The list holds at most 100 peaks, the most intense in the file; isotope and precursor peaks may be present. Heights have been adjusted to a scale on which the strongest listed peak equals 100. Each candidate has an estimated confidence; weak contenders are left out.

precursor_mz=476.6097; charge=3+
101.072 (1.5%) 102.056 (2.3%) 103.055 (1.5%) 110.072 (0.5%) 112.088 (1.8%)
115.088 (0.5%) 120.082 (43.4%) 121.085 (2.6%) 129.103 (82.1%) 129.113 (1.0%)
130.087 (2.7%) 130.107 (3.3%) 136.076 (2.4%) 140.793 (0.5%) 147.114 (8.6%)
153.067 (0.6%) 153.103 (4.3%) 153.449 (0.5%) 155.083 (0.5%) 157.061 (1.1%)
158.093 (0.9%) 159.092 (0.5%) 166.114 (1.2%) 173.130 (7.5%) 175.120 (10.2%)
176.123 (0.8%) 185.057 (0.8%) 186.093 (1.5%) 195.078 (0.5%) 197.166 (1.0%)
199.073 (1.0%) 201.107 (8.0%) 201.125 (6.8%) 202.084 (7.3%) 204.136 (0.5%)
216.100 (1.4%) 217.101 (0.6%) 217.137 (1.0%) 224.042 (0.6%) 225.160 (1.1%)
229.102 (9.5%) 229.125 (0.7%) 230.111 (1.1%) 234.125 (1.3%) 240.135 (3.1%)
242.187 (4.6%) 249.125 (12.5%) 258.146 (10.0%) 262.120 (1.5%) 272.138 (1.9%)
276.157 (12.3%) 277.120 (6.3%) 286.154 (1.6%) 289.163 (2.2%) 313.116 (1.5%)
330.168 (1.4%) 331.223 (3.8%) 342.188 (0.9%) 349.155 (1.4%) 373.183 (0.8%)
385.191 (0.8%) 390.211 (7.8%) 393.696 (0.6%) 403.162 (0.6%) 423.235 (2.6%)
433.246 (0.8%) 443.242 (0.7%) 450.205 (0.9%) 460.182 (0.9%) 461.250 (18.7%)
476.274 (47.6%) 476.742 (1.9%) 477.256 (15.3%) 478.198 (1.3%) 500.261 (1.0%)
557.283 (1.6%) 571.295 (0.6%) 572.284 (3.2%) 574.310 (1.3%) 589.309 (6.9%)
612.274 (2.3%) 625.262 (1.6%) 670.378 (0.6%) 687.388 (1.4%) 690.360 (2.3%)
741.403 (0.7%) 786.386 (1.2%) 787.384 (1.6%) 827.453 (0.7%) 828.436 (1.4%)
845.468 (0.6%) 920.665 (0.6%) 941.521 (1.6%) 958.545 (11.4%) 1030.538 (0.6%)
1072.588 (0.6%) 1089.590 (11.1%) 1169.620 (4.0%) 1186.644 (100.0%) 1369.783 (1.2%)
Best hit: LKPMISALGGERR - almost certain, 99%
Molecular formula: C61H110N20O17S
Calculated mass: 1426.8079 Da
Precursor mass error: -0.4 ppm
Explained intensity: 30%
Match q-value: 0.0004
Protein's organism: Bacillus subtilis
Identified fragments: immonium E 102.056 | immonium R-NH3 112.088 | immonium R 129.113 | y1-NH3 158.093 | y2++ 166.114 | y1 175.120 | y1 isotope 176.123 | b2-NH3 225.160 | b2 242.187 | y2 331.223 | int(PMI) 342.188 | y8++ 423.235 | y3-NH3 443.242 | y4-NH3 500.261 | y5-NH3 557.283 | y5 574.310 | y6 687.388 | y7-NH3 741.403 | y8-H2O 827.453 | y8-NH3 828.436 | y8 845.468 | y9-NH3 941.521 | y9 958.545 | y10 1089.590 | y11-NH3 1169.620 | y11 1186.644

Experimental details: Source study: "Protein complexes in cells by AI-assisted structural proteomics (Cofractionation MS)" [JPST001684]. Sample organism: Bacillus subtilis subsp. subtilis str. 168. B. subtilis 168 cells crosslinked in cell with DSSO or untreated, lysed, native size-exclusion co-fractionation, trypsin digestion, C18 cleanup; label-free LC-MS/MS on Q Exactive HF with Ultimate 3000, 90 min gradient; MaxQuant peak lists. Sample details: strain: 168. The peptides come from proteins digested with trypsin.